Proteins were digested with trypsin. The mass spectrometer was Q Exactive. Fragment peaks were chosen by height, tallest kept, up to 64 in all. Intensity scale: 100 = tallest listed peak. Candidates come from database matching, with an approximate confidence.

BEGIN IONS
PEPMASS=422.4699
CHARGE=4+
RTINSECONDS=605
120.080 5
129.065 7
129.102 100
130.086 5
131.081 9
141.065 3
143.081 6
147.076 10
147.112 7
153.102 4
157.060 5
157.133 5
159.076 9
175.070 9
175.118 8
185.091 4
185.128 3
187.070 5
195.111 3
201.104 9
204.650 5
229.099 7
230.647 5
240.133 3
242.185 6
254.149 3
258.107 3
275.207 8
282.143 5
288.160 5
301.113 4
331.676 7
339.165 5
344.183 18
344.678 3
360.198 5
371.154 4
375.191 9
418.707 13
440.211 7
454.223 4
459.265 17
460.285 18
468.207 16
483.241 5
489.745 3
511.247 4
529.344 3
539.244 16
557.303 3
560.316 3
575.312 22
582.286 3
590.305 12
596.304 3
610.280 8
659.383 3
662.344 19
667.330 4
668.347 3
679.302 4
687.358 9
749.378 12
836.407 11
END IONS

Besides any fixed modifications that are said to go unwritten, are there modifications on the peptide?
Yep: deamidation on N13.

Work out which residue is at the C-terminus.
That is lysine (K).

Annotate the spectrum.
129.102: y1-18, 130.086: y1-17, 147.112: y1, 230.647: y4^2, 242.185: b2, 258.107: int. GEA, 275.207: y2, 282.143: int. PPS, 288.160: y5^2, 301.113: int. N(+0.98)GQ, 331.676: y6^2, 339.165: int. PPSG, 371.154: int. PSGE, 375.191: y7^2, 418.707: y8^2, 454.223: y9^2, 460.285: y4, 468.207: int. PPSGE, 489.745: y10^2, 539.244: int. PPSGEA, 575.312: y5, 662.344: y6, 749.378: y7, 836.407: y8

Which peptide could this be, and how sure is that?
LKPPSGEAASSSN(+0.98)GQKK
Match probability: 99%

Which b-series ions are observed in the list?
b2.

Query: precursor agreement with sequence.
The theoretical value, m/z 422.4719, yields a relative error of -4.7 ppm.